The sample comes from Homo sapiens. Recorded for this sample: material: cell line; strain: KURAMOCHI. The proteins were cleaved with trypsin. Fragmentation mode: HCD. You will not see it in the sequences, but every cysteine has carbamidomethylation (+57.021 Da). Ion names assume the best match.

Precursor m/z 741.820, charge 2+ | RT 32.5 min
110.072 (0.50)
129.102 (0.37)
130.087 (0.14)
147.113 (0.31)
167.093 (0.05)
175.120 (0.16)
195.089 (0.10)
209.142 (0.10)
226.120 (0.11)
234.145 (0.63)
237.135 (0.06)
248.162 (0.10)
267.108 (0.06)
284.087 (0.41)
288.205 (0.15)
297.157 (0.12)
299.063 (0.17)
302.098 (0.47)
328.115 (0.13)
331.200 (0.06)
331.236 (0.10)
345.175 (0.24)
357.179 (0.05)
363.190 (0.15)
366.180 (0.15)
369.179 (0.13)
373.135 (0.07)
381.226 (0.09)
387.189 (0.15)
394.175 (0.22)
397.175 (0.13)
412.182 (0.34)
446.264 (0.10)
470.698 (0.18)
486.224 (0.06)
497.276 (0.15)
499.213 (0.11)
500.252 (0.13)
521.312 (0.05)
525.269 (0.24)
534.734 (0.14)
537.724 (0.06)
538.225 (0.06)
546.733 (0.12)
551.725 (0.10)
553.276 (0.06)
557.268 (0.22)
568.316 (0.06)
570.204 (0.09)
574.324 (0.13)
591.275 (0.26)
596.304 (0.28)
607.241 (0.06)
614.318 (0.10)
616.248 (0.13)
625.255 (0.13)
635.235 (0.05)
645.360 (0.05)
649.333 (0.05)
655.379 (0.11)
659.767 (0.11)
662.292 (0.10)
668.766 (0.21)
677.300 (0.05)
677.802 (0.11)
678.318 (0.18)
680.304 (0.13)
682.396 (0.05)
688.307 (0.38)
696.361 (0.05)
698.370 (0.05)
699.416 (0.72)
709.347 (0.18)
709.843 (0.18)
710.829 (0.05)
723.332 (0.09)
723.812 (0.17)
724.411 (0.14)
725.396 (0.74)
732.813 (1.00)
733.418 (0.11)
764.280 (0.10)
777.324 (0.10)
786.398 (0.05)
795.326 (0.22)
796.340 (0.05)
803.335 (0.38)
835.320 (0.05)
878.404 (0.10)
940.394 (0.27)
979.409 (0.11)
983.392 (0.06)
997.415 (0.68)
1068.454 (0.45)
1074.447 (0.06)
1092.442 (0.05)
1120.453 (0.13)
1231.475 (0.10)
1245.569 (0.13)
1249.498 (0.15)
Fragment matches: y1 147.113 | y2 234.145 | y3 363.190 | y4 500.252 | y5 557.268 | y6 688.307 | y7 803.335 | y8 940.394 | y8++ 470.698 | y9 997.415 | y9++ 499.213 | y10 1068.454 | y10++ 534.734 | y11++ 591.275 | y13++ 677.300 | b3 302.098 | b5 486.224 | b7 680.304 | b8 795.326 | b10 983.392 | b11 1120.453 | b12 1249.498 | b12++ 625.255 | b13++ 668.766 | y1-H2O 129.102 | y1-NH3 130.087 | y3-H2O 345.175 | y9-H2O 979.409 | b3-H2O 284.087 | b4-H2O 397.175 | b7-H2O 662.292 | b8-H2O 777.324 | b11-H2O++ 551.725 | b12-H2O 1231.475 | b12-H2O++ 616.248 | b13-H2O++ 659.767 | precursor-H2O++ 732.813 | internal GH-CO 167.093 | internal GH 195.089 | internal HE 267.108 | internal GDLA 357.179 | imm. H 110.072
Peptide: EGDLAGHDMGHESK
Probability correct: 99%
Chemical formula: C59H91N19O24S; Species: Homo sapiens; Order not shown by the fragments: G2-D3